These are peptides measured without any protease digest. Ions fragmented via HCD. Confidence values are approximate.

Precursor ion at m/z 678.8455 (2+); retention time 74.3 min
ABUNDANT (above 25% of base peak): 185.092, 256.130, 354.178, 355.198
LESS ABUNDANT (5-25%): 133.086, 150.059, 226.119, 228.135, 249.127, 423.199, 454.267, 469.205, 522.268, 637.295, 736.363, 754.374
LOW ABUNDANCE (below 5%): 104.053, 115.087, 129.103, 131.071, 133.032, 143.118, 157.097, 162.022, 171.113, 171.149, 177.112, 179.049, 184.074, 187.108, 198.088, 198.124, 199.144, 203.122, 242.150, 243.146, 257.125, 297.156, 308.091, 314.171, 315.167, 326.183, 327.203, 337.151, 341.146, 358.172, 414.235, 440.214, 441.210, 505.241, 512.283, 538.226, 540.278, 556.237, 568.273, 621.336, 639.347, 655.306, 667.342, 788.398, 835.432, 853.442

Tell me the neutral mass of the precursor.
In daltons, 1355.676, from (m/z − 1.00728) × 2.

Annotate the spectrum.
b3	256.13
b2	185.09
b4	355.20
internal PQQ	354.18
y2	249.13
y1	150.06
internal PQ	226.12
a3	228.14
internal DPQQ	469.21
b5	454.27
a4	327.20
internal PQQS	441.21
internal PQQSV	540.28
internal PQQSVV	639.35
internal DPQ	341.15
internal QQ	257.13
y7	788.40
internal AAV	242.15
internal AV	171.11
internal AV-CO	143.12
internal VV-CO	171.15
internal VV	199.14
internal QSV	315.17
internal QSVV	414.24
a2	157.10
internal QSV-H2O	297.16
internal SV	187.11
immonium M	104.05
internal VVD	314.17
internal VDPQ	440.21
internal PQ-CO	198.12

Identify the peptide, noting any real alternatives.
[Acetyl]-AAAVVDPQQSVVM, probability 99%